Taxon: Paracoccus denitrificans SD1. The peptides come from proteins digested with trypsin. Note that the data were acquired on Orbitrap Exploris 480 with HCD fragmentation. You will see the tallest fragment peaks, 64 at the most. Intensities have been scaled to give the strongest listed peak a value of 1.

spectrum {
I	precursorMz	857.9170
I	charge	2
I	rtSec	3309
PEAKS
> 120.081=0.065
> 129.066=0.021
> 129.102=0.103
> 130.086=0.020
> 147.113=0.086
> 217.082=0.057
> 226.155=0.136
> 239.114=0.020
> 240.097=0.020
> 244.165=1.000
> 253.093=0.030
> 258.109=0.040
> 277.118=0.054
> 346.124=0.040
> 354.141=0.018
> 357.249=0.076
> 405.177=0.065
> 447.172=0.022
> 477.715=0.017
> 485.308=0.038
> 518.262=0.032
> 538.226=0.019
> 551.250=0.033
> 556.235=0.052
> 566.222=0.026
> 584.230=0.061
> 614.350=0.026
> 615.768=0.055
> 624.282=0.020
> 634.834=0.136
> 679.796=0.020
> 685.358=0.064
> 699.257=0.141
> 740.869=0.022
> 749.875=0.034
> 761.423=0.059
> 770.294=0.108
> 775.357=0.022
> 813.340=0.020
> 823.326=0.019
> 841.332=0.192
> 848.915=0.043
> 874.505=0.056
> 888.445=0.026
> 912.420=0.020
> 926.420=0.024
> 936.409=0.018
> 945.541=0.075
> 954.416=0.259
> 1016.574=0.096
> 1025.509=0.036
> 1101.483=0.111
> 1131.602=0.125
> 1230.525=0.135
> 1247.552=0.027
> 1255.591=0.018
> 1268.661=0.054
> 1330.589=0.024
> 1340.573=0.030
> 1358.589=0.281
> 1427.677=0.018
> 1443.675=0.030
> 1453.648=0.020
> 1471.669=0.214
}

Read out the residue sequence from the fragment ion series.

Since the precursor at m/z 857.9170 has charge 2+, its neutral mass is 1713.819 Da.

y ladder, read from the C-terminal end, beginning with water plus a proton (19.018):
y1 147.113: +128.095 = K
y2 244.165: +97.052 = P
y3 357.249: +113.084 = L/I
y4 485.308: +128.059 = Q
y5 614.350: +129.042 = E
y6 761.423: +147.073 = F
y7 874.505: +113.082 = L/I
y8 945.541: +71.036 = A
y9 1016.574: +71.033 = A
y10 1131.602: +115.028 = D
y11 1268.661: +137.059 = H
Last y -> MH+ (whole peptide): 446.17 = a gap, left open

Start at 1.007 (a proton) and follow the b series from the N-terminus:
b2 217.082: +216.075 = tentatively C + L/I, or D + T, or E + S, order unknown
b3 346.124: +129.042 = E
b4 447.172: +101.048 = T
b5 584.230: +137.058 = H
b6 699.257: +115.027 = D
b7 770.294: +71.037 = A
b8 841.332: +71.038 = A
b9 954.416: +113.084 = L/I
b10 1101.483: +147.067 = F
b11 1230.525: +129.042 = E
b12 1358.589: +128.064 = Q
b13 1471.669: +113.080 = L/I
Delta (MH+ - H2O - last b): 225.15 = tentatively K + P, order unknown

These singly charged ions give only part of the sequence: {216.075}ETHDAALFEQLPK. L = Leu or Ile.

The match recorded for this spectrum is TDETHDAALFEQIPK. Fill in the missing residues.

- TD: calculated 216.075, observed 216.075
The peptide's calculated mass is 1713.821 Da.

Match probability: 99%
Peaks accounted for: y1 147.11, y2 244.17, y3 357.25, y4 485.31, y5 614.35, y6 761.42, y7 874.51, y8 945.54, y9 1016.57, y10 1131.60, y11 1268.66, y11 2+ 634.83, y12 2+ 685.36, y13 2+ 749.88, b2 217.08, b3 346.12, b4 447.17, b5 584.23, b6 699.26, b7 770.29, b8 841.33, b9 954.42, b9 2+ 477.72, b10 1101.48, b10 2+ 551.25, b11 1230.53, b11 2+ 615.77, b12 1358.59, b12 2+ 679.80, b13 1471.67, y1-H2O 129.10, y1-NH3 130.09, y2-H2O 226.16, y13-H2O 2+ 740.87, b5-H2O 566.22, b8-H2O 823.33, b9-H2O 936.41, b12-H2O 1340.57, b13-H2O 1453.65, a5 556.24, a8 813.34, a9 926.42, a12 1330.59, a13 1443.68, parent-H2O 2+ 848.92, int(TH) 239.11, int(EQ-H2O) 240.10, int(HD) 253.09, int(EQ) 258.11, int(FE) 277.12, int(THD) 354.14, int(FEQ) 405.18, int(LFEQ) 518.26, imm F 120.08